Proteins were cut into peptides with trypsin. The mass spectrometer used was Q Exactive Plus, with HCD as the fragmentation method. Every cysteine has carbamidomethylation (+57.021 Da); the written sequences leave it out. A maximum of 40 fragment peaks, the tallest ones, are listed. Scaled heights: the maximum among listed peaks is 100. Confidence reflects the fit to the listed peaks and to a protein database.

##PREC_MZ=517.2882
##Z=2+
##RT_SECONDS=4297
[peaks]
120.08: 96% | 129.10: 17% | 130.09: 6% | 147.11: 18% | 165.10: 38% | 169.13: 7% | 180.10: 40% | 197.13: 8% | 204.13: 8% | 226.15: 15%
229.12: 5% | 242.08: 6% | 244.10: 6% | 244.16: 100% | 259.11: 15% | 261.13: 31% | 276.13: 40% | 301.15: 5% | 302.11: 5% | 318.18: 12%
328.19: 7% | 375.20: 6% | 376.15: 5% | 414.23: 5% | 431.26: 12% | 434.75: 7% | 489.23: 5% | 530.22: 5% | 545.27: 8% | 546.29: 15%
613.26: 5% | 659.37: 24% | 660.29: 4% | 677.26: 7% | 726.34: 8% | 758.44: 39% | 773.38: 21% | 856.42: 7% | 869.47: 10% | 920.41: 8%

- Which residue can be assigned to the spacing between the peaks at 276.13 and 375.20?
  Peak-to-peak difference 99.07; matches valine (V), residue mass 99.07.

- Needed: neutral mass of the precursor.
  1032.562 Da = 2 × (m/z − 1.00728).

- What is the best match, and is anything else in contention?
  FQVLDLNGK
Confidence: 99%

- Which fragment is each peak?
  120.08 (imm. F); 129.10 (y1-18); 130.09 (y1-17); 147.11 (y1); 204.13 (y2); 229.12 (LD internal); 259.11 (b2-17); 276.13 (b2); 301.15 (y3-17); 318.18 (y3); 328.19 (VLD internal); 375.20 (b3); 414.23 (y4-17); 431.26 (y4); 434.75 (y8-18^2); 546.29 (y5); 659.37 (y6); 758.44 (y7)
Probably co-isolated: IM(ox)LDWDPK/2 at m/z 517.26, with 244.16 (y2); 261.13 (b2); 489.23 (b4); 545.27 (y4); 773.38 (y6); 920.41 (y7)